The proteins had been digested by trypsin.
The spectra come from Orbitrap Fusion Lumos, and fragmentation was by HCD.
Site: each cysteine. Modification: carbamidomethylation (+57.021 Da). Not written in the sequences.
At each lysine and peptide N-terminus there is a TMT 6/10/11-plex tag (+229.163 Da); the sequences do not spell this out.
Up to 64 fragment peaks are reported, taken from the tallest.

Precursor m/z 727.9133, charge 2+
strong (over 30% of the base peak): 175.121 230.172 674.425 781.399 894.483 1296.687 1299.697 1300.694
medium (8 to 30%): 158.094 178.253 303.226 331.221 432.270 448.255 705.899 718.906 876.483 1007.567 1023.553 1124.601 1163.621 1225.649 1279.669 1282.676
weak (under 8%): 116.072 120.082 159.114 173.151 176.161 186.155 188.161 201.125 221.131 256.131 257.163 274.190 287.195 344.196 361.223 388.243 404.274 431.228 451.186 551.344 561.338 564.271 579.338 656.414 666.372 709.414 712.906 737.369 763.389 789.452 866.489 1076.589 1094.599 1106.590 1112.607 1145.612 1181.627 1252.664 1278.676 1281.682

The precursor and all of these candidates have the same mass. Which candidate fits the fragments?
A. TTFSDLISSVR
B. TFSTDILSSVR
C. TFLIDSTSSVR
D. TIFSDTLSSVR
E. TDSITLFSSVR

Option A. Matched b and y ions by option: 19 for A, 15 for B, 9 for C, 11 for D and 9 for E.

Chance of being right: 0.99
Labelled peaks: {"781.399": "b5", "674.425": "y6", "894.483": "b6", "230.172": "whole tag", "175.121": "y1", "1124.601": "y10", "1023.553": "y9", "331.221": "b1", "1007.567": "b7", "432.270": "b2", "718.906": "prec-18^2", "876.483": "y8", "303.226": "a1", "158.094": "y1-17", "1163.621": "b9-18", "448.255": "y4", "1094.599": "b8", "257.163": "y2-17", "579.338": "b3", "274.190": "y2", "431.228": "y4-17", "666.372": "b4", "1181.627": "b9", "789.452": "y7", "551.344": "a3", "763.389": "b5-18", "361.223": "y3", "120.082": "imm(F)", "866.489": "a6", "1076.589": "b8-18", "561.338": "y5", "656.414": "y6-18", "344.196": "y3-17", "201.125": "internal IS", "451.186": "internal TFSD", "404.274": "a2", "1106.590": "y10-18"}